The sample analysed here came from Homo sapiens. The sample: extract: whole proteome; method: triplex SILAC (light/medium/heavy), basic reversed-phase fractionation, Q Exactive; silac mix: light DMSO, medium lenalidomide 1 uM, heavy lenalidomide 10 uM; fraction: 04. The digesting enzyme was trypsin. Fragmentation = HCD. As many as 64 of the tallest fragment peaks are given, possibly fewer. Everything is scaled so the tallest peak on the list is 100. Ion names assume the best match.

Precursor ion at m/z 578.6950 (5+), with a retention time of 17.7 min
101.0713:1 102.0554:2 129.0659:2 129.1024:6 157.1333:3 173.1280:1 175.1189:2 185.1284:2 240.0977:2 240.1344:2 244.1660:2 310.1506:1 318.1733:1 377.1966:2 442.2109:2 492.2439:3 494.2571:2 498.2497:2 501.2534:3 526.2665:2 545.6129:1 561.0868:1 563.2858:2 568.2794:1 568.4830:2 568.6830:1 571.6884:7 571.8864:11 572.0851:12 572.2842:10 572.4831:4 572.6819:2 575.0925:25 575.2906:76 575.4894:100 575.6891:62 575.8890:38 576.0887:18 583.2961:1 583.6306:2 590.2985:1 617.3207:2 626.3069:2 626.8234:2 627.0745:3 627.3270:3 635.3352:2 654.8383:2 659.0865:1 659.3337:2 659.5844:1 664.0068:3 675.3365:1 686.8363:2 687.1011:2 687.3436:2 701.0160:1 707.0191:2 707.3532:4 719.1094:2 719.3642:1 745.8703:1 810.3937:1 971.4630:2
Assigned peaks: y1 +R (175.1189) | y9^2+ (617.3207) | y11^2+ +QE (745.8703) | y12^2+ +E (810.3937) | y13^3+ +K (583.2961) | y14^3+ +E (626.3069) | y15^3+ +L (664.0068) | y16^3+ +E (707.0191) | b2-NH3 (240.0977) | b6-H2O^2+ (377.1966) | b7-NH3^2+ (442.2109) | b10-H2O^2+ (626.8234) | b10-NH3^2+ (627.3270) | a1 (101.0713) | precursor-H2O^5+ (575.0925) | precursor-NH3^5+ (575.2906) | imm. E (102.0554) | precursor-NH3^5+ isotope (575.4894) | precursor-NH3^5+ 2nd isotope (575.6891) | precursor-NH3^5+ 3rd isotope (575.8890) | y13^3+ isotope (583.6306) | y16^3+ isotope (707.3532)
Sequences that fit:
  QQEKEKELEKEQEKQREMEKER: 90%
PTMs: none; Molecular formula: C118H201N37O45S; Calculated mass: 2888.4298 Da; Intensity explained: 73%; Protein match: Protein PRRC2C (PRRC2C, Q9Y520); Position in protein: 538-559; Taxon: Homo sapiens; Neutral mass: 2888.439 Da; Stretches of unproven order: Q1-K6, Q12-E13, K14-E21